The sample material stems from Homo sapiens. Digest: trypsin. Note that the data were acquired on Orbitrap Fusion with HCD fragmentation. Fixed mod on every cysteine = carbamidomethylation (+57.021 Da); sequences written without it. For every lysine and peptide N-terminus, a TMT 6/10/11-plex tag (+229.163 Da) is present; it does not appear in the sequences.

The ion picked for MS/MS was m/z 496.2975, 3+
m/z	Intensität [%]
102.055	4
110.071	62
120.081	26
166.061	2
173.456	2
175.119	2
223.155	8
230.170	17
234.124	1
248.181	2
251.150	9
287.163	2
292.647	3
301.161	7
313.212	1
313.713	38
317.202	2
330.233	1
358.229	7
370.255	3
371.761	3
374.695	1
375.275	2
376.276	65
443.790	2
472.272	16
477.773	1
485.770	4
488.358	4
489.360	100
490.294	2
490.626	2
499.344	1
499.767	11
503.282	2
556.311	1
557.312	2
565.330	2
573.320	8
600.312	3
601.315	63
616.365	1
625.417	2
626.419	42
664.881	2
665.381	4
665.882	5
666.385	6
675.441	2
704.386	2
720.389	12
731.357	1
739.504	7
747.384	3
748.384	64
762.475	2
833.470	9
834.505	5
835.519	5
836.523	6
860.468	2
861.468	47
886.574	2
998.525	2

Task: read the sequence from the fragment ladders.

The 3+ precursor ion, m/z 496.2975, has neutral mass 1485.871 Da.

y ladder as read from the C-terminus, with water plus a proton (19.018) as the base:
y1 376.276: +357.258 = K(+229.16)
y2 489.360: +113.084 = L/I
y3 626.419: +137.059 = H
y4 739.504: +113.085 = L/I
y5 886.574: +147.070 = F
Subtract the last y ion from the whole peptide (MH+): 600.30 = unidentified residues

b series, read from the N-terminus, starting from a proton (1.007):
b1 358.229: +357.222 = Q with the terminal +229.16
b2 472.272: +114.043 = N
b3 601.315: +129.043 = E
b4 748.384: +147.069 = F
b5 861.468: +113.084 = L/I
b6 998.525: +137.057 = H
Delta (MH+ - H2O - last b): 470.34 = a gap that fits K(+229.16) + L/I (order open)

Match: QNEFLHLK, calculated mass 1485.871 Da. Note that the steps do not separate L from I.

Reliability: high, 99%
Identified fragments: Imm-E (102.055); Imm-H (110.071); Imm-F (120.081); int. LH-CO (223.155); tag ion (230.170); int. LH (251.150); y3^2 (313.713); a1 (330.233); b1 (358.229); y4^2 (370.255); y1 (376.276); y5^2 (443.790); b2 (472.272); y2 (489.360); precursor-H2O^3 (490.294); precursor-NH3^3 (490.626); b6^2 (499.767); b7^2 (556.311); y7^2 (565.330); a3 (573.320); b3 (601.315); y3 (626.419); a4 (720.389); b4-NH3 (731.357); y4 (739.504); b4 (748.384); a5 (833.470); b5 (861.468); y5 (886.574); b6 (998.525)